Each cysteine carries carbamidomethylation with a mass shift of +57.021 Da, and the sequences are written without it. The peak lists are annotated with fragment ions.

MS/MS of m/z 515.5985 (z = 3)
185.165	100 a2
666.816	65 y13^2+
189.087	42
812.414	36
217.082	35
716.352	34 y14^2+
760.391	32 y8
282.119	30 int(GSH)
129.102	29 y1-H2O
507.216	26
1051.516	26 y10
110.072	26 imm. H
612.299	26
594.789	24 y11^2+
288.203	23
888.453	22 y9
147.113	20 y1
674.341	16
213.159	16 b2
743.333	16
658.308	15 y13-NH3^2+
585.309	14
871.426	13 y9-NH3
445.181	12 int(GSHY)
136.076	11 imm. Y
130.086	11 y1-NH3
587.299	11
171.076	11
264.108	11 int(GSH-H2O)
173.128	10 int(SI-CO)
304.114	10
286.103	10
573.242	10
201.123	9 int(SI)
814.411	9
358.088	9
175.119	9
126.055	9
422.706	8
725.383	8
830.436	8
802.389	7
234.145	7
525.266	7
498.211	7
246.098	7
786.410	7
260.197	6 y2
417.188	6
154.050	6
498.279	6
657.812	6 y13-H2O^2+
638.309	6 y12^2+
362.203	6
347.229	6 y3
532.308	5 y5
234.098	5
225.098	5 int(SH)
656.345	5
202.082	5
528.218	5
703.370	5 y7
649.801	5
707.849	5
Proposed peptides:
1. LVGSHYQGGNGQSIK (0.99)
Modifications: none
Calculated mass: 1543.7743 Da
Intensity explained: 56%
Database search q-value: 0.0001
Taxon: Nezara viridula
Precursor neutral mass: 1543.774 Da

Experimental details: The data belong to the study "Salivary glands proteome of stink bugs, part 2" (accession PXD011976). Material from Nezara viridula was analysed. The sample: material: salivary glands; sex and stage: mature female; extract: soluble protein extract, trypsin digest. Proteolytic enzyme: trypsin. Instrument = Q Exactive Plus.